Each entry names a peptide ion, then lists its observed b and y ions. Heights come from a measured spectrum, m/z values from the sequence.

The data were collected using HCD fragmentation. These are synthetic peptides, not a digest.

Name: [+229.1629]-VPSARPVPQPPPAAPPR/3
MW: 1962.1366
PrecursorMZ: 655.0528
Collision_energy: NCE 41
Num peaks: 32
175.119 270 y1
272.172 100 y2
304.679 160 y6++
329.239 839 b1
353.206 390 y7++
369.224 340 y3
370.734 170 b5++
401.732 190 y8++
419.261 30 b6++
440.262 110 y4
465.761 30 y9++
468.795 140 b7++
511.299 70 y5
513.323 100 b3
514.288 70 y10++
581.351 679 b9++
584.361 80 b4
608.352 310 y6
629.877 250 b10++
678.404 140 b11++
690.399 50 y13++
705.404 340 y7
726.930 50 b12++
762.448 260 b13++
797.967 240 b14++
802.457 629 y8
817.960 999 y16++
930.516 40 y9
936.583 40 b7
1027.568 460 y10
1161.694 90 b9
1223.690 300 y12

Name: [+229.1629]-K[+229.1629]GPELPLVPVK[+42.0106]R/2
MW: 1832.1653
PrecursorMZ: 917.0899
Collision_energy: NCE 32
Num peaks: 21
175.119 829 y1
345.224 60 y2
540.845 160 b6++
541.346 959 y4
587.428 999 b1
597.387 739 b7++
640.414 110 y5
644.450 350 b2
646.921 799 b8++
744.981 60 b10++
753.498 50 y6
830.034 90 b11++
850.551 609 y7
870.545 569 b4
963.635 500 y8
983.629 559 b5
1189.730 320 y10
1193.766 360 b7
1246.752 829 y11
1292.834 679 b8
1659.061 110 b11

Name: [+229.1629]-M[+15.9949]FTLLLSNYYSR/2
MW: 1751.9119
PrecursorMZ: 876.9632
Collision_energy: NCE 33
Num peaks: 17
175.119 999 y1
262.151 200 y2
377.206 609 b1
425.214 200 y3
524.274 130 b2
588.278 210 y4
625.322 260 b3
702.321 210 y5
738.406 440 b4
789.353 529 y6
851.490 739 b5
902.437 609 y7
964.574 220 b6
1015.521 649 y8
1128.605 649 y9
1229.652 290 y10
1376.721 609 y11

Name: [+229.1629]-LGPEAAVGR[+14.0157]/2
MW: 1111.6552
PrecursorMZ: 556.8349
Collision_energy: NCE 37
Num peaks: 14
189.135 519 y1
246.156 60 y2
343.254 599 b1
345.224 60 y3
400.276 290 b2
416.262 50 y4
487.299 340 y5
626.371 410 b4
697.408 390 b5
713.394 310 y7
768.445 649 b6
770.416 999 y8
867.514 250 b7
924.535 230 b8

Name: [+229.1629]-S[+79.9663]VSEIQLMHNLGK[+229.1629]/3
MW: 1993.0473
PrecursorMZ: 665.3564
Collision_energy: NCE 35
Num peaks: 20
376.276 609 y1
397.169 210 b1
399.245 539 y5++
433.297 889 y2
464.765 90 y6++
496.237 60 b2
521.307 50 y7++
546.381 589 y3
585.337 60 y8++
660.424 999 y4
667.823 80 b9++
712.312 400 b4
724.844 220 b10++
749.916 70 y11++
797.483 400 y5
825.396 210 b5
928.524 140 y6
953.454 280 b6
1066.538 160 b7
1197.579 90 b8

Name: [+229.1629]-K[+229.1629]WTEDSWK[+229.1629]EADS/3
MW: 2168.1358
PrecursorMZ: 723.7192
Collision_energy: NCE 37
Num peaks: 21
221.077 30 y2
294.218 270 b1++
387.257 160 b2++
437.781 160 b3++
502.302 190 b4++
559.816 999 b5++
587.428 220 b1
603.332 250 b6++
696.372 80 b7++
773.507 30 b2
778.414 210 y5
874.555 30 b3
964.494 180 y6
1003.598 40 b4
1051.526 240 y7
1118.625 150 b5
1166.553 70 y8
1205.657 70 b6
1295.595 50 y9
1391.736 30 b7
1396.643 50 y10

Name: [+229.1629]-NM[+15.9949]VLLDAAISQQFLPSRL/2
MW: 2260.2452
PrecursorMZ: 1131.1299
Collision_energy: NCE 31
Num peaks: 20
344.213 333 b1
472.288 777 y4
491.249 222 b2
585.372 111 y5
590.317 333 b3
703.401 333 b4
816.485 222 b5
860.499 111 y7
931.512 666 b6
1002.549 111 b7
1065.583 111 b17++
1073.586 222 b8
1075.589 555 y9
1186.670 222 b9
1188.674 222 y10
1259.711 222 y11
1330.748 999 y12
1445.775 333 y13
1558.859 333 y14
1671.943 222 y15

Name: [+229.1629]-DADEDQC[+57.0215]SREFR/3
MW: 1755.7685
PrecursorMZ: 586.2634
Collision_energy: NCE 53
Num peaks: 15
175.119 829 y1
226.119 30 y3++
322.187 769 y2
345.197 729 b1
347.685 30 y5++
416.234 310 b2
427.701 20 y6++
451.230 190 y3
491.730 50 y7++
531.261 999 b3
613.765 20 y9++
660.304 150 b4
775.331 170 b5
903.389 10 b6
1063.420 10 b7